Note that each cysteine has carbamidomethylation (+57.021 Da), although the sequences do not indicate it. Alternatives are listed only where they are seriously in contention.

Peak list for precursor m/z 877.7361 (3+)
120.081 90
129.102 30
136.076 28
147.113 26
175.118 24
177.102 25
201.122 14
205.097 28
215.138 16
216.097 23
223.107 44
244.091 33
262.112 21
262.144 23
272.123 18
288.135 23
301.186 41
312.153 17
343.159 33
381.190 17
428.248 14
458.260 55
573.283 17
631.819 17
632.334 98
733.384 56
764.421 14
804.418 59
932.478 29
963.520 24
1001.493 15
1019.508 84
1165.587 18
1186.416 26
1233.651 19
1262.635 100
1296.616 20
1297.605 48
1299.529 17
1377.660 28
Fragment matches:
m/z 175.118: y1 +R
m/z 632.334: y6
m/z 733.384: y7 +T
m/z 804.418: y8 +A
m/z 932.478: y9 +Q
m/z 1019.508: y10 +S
m/z 1233.651: y12 +TI
m/z 1186.416: b11
m/z 1001.493: y10-H2O
m/z 288.135: b3-H2O
m/z 201.122: internal VT
m/z 215.138: internal TI
m/z 216.097: internal SQ
m/z 272.123: internal PSS
m/z 120.081: imm F
m/z 136.076: imm Y
ID: ASFYEDGGDEDIVTISQATPSSVSR, strong
Modified residues: none
Elemental formula: C111H171N29O45
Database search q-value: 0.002
Organism: Mus musculus

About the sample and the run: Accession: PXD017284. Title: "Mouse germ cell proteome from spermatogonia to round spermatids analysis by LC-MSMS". Organism(s): Mus musculus. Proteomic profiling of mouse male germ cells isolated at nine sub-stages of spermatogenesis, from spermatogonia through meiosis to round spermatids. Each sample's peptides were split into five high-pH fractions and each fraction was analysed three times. Proteolysis: trypsin. Instrument: Q Exactive HF, HCD.